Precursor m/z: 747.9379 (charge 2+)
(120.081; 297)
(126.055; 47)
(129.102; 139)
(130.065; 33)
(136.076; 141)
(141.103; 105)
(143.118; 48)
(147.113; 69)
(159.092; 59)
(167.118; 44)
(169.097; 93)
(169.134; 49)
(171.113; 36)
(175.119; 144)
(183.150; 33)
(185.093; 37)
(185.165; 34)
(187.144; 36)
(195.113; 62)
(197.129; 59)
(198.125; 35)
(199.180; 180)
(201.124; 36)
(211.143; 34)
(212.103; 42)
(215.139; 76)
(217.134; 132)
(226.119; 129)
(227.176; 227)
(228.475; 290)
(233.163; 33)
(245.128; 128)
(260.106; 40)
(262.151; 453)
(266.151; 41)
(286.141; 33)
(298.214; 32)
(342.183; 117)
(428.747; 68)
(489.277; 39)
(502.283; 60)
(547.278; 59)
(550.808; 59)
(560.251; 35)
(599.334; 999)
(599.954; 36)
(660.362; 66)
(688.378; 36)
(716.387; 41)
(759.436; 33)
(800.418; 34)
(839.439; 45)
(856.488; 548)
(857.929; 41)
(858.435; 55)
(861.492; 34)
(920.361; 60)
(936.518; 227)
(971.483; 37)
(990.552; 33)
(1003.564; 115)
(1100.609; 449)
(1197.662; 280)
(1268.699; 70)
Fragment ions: 120.081 (imm F); 141.103 (internal AP-CO); 143.118 (internal LG-CO); 167.118 (internal PP-CO); 169.097 (internal AP); 169.134 (internal PV-CO); 171.113 (internal LG); 175.119 (y1+); 195.113 (internal PP); 197.129 (internal PV); 199.180 (a2+); 217.134 (internal PF-CO); 227.176 (b2+); 245.128 (internal PF); 262.151 (y2+); 266.151 (internal APP); 286.141 (internal GLD); 298.214 (b3+); 342.183 (internal PPF); 428.747 (y8++); 502.283 (y9++); 547.278 (y5+); 550.808 (y10++); 599.334 (y11++); 660.362 (y6+); 759.436 (y7+); 856.488 (y8+); 1003.564 (y9+); 1100.609 (y10+); 1197.662 (y11+); 1268.699 (y12+)
Best candidate: LLAPPFPVLGLDSR [almost certain]
PTMs: none
Molecular formula: C71H115N17O18
Organism: Homo sapiens
Termini: one end was not made by the enzyme

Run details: The sample is from Homo sapiens. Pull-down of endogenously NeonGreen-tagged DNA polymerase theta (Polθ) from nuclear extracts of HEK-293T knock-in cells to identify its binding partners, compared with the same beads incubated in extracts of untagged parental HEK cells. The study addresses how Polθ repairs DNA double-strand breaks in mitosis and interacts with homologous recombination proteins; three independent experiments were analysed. Sample conditions: strain: HEK-293T; material: nuclear extract; extract: mNeonGreen-Trap immunoprecipitation. Digestion protease: trypsin. Instrument = Orbitrap Exploris 480; fragmentation = HCD.